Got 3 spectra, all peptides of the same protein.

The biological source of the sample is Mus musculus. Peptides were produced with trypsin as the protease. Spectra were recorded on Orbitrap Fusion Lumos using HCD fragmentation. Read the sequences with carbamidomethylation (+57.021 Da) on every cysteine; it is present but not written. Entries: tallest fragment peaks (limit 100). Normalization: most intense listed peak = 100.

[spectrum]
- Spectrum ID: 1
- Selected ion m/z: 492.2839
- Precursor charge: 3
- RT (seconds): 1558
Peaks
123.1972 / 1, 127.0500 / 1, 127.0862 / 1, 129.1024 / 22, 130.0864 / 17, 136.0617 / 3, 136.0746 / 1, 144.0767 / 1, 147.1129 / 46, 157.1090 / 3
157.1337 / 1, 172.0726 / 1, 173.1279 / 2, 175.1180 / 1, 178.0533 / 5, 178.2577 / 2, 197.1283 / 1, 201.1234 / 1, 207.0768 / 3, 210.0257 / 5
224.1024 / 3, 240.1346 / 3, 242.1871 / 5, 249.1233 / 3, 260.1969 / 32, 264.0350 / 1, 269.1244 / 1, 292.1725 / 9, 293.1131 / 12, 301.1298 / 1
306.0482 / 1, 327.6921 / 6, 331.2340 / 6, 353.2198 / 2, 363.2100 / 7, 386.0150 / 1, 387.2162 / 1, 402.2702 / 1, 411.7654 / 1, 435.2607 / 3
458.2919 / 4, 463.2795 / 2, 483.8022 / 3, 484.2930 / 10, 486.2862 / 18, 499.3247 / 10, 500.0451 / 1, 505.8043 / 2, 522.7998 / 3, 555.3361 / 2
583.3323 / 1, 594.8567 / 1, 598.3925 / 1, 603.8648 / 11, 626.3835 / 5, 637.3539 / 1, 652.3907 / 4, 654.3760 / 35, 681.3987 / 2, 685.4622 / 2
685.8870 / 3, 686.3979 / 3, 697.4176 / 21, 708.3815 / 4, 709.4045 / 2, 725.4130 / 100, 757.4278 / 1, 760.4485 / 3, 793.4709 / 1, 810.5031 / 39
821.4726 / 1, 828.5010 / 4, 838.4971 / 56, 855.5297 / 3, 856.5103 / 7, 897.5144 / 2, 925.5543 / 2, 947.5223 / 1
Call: NGPPVIHSGIKDLK (prob. 99%)
Fragment ions:
  147.1129 y1 +K
  260.1969 y2 +L
  897.5144 y8
  505.8043 y9++ +I
  555.3361 y10++ +V
  603.8648 y11++ +P
  652.3907 y12++ +P
  435.2607 y12+++
  172.0726 b2 +NG
  269.1244 b3 +P
  129.1024 y1-H2O
  130.0864 y1-NH3
  242.1871 y2-H2O
  598.3925 y5-H2O
  594.8567 y11-H2O++
  144.0767 a2

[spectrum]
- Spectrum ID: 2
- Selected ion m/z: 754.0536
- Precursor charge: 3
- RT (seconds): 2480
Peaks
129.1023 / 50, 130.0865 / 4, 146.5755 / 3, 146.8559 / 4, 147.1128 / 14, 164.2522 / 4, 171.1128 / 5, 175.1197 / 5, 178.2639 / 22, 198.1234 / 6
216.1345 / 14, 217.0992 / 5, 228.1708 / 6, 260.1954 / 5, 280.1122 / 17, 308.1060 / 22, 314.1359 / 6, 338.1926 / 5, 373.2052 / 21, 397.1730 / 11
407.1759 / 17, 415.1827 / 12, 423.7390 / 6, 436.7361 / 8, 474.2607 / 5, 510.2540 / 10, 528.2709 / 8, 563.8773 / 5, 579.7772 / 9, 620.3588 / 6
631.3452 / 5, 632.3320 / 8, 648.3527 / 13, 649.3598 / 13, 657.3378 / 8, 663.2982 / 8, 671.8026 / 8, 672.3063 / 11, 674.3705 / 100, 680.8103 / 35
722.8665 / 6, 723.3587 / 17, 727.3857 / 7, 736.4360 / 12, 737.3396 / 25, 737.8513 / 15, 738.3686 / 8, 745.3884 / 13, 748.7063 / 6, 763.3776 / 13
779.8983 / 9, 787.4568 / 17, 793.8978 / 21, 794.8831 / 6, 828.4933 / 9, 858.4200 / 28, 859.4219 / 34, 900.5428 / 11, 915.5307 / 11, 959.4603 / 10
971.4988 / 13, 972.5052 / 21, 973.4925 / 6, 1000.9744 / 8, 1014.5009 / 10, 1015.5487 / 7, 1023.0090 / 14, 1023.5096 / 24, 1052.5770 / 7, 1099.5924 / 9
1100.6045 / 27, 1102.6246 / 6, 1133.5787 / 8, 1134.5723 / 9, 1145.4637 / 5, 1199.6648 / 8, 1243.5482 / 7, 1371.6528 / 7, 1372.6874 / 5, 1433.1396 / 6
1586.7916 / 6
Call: SKKDYLHGDNSDIIPTDTIK (prob. 99%)
Fragment ions:
  147.1128 y1 +K
  260.1954 y2 +I
  674.3705 y6
  787.4568 y7 +I
  900.5428 y8 +I
  1015.5487 y9 +D
  763.3776 y14++
  1023.0090 y18++
  216.1345 b2 +SK
  436.7361 b7++
  579.7772 b10++ +GDN
  680.8103 b12++ +SD
  737.3396 b13++ +I
  1586.7916 b14 +I
  793.8978 b14++
  1000.9744 b18++
  129.1023 y1-H2O
  130.0865 y1-NH3
  657.3378 y6-NH3
  1371.6528 y13-NH3
  1014.5009 y18-NH3++
  198.1234 b2-H2O
  671.8026 b12-H2O++
  672.3063 b12-NH3++
  314.1359 int PTD
  415.1827 int PTDT
  1023.5096 y18++ 13C

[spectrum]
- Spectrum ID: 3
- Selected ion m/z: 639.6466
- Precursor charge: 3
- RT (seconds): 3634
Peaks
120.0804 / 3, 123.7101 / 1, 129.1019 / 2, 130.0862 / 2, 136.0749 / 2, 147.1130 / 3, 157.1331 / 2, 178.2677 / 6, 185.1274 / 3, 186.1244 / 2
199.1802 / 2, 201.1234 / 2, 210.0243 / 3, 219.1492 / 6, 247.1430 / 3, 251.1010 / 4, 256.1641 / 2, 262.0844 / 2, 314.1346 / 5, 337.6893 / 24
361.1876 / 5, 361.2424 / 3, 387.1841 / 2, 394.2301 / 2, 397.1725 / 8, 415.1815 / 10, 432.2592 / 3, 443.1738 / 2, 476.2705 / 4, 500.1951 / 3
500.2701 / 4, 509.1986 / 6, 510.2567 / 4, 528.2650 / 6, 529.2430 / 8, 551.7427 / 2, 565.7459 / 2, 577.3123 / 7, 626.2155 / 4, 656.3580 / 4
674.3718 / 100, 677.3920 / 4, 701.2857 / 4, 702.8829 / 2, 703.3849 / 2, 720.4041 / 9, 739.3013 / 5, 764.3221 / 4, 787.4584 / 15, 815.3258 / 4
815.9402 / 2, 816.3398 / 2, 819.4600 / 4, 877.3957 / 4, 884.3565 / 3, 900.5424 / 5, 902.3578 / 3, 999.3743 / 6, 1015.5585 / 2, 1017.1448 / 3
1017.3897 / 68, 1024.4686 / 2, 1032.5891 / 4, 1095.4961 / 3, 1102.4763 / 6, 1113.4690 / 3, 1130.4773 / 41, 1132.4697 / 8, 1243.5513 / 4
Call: DYLHGDNSDIIPTDTIK (prob. 99%)
Fragment ions:
  147.1130 y1 +K
  361.2424 y3 +TI
  476.2705 y4 +D
  577.3123 y5 +T
  674.3718 y6 +P
  337.6893 y6++
  787.4584 y7 +I
  394.2301 y7++
  900.5424 y8 +I
  1015.5585 y9 +D
  529.2430 b4
  701.2857 b6 +GD
  815.3258 b7 +N
  902.3578 b8 +S
  1017.3897 b9 +D
  509.1986 b9++
  1130.4773 b10 +I
  565.7459 b10++
  1243.5513 b11 +I
  129.1019 y1-H2O
  130.0862 y1-NH3
  656.3580 y6-H2O
  884.3565 b8-H2O
  443.1738 b8-NH3++
  999.3743 b9-H2O
  500.1951 b9-H2O++
  1113.4690 b10-NH3
  877.3957 b16-NH3++
  251.1010 a2
  1102.4763 a10
  314.1346 int PTD
  415.1815 int PTDT
  528.2650 int PTDTI
  136.0749 imm(Y)

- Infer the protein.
  Uricase (Uox, P25688).

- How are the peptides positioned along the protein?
  SKKDYLHGDNSDIIPTDTIK (53-72), DYLHGDNSDIIPTDTIK (56-72), NGPPVIHSGIKDLK (148-161).

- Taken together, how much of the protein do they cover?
  34 out of 303 residues (11%).